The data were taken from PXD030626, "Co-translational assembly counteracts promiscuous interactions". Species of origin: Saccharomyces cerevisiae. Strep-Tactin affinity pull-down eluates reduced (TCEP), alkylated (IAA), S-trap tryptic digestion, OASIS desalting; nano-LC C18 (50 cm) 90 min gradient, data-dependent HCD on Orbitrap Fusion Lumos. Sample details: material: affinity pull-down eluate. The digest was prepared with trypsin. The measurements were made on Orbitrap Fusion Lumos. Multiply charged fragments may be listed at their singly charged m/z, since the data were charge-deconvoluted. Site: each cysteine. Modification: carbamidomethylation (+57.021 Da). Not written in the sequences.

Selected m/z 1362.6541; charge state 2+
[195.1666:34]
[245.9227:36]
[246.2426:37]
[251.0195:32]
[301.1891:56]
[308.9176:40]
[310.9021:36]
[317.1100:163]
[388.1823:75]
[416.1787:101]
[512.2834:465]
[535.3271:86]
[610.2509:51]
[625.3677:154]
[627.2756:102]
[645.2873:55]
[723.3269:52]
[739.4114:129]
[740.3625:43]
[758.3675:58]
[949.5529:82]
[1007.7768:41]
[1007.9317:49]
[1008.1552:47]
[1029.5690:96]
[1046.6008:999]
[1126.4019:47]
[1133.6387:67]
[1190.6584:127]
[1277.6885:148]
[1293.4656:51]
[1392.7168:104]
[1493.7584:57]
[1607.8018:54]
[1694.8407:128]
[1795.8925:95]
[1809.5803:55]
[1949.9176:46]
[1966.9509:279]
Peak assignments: 301.19: y3 +GPK, 512.28: y5 +PN, 625.37: y6 +L, 739.41: y7 +N, 949.55: y9 +PL, 1046.60: y10 +P, 1133.64: y11 +S, 1190.66: y12 +G, 1277.69: y13 +S, 1392.72: y14 +D, 1493.76: y15 +T, 1607.80: y16 +N, 1694.84: y17 +S, 1795.89: y18 +T, 1966.95: y20 +GN, 317.11: b3 +SND, 416.18: b4 +V, 645.29: b6 +QT, 758.37: b7 +I, 1029.57: y10-17, 1949.92: y20-17, 627.28: b6-18, 740.36: b7-18, 388.18: a4, 535.33: internal PPLNL
Peptide: SNDVQTIGNTSNTDSGSPPLNLPNGPK (confidence 99%)
PTMs: none
Chemical formula: C112H182N34O45
Theoretical neutral mass: 2723.2998 Da
Explained intensity: 86%
Cleavages seen: 18 of 26
Species: Saccharomyces cerevisiae
Residues whose order the peaks leave open: S1-D3, Q5-T6, G8-N9, P19-L20, P23-N24, G25-K27